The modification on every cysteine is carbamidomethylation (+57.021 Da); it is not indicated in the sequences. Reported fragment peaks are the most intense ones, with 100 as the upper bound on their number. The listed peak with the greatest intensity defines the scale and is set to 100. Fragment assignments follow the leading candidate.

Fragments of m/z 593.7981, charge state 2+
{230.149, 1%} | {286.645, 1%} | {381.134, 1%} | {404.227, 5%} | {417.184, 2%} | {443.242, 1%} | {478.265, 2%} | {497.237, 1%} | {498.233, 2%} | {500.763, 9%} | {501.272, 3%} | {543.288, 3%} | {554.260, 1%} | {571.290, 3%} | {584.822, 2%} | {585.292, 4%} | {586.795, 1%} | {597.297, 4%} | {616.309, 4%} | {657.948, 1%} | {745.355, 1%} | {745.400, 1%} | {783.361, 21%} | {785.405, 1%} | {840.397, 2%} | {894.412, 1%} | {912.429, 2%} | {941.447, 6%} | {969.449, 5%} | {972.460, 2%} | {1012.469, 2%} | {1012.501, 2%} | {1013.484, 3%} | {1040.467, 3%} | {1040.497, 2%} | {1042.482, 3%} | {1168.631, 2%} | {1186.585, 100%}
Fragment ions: y3 404.227 | y5 616.309 | y6 745.355 | y8(2+) 500.763 | b5 571.290 | b7 783.361 | b8 969.449 | b9 1040.467 | b5-NH3 554.260 | a5 543.288 | a8 941.447 | prec-NH3(2+) 585.292 | prec 1186.585 | int. REPD 498.233
Shortlist:
  GEVREPDWAK: 99%
Calculated monoisotopic mass: 1185.5778 Da | Matched intensity: 79% | Backbone bonds with an ion: 6 of 9 | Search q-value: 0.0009 | Source protein: TsaA-like domain-containing protein (CCNA_00119, A0A0H3C592) | Residues: 137-146 | Measured neutral mass: 1185.582 Da | Order not fixed by the main ion series: G1-E2, V3-R4, P6-D7

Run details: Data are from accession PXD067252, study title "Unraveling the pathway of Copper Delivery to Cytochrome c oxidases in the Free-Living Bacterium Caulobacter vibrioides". Sample origin: Caulobacter vibrioides NA1000. Recorded for this sample: strain: NA1000; material: whole cells. Digestion of the proteins employed trypsin. These spectra were measured on timsTOF Pro.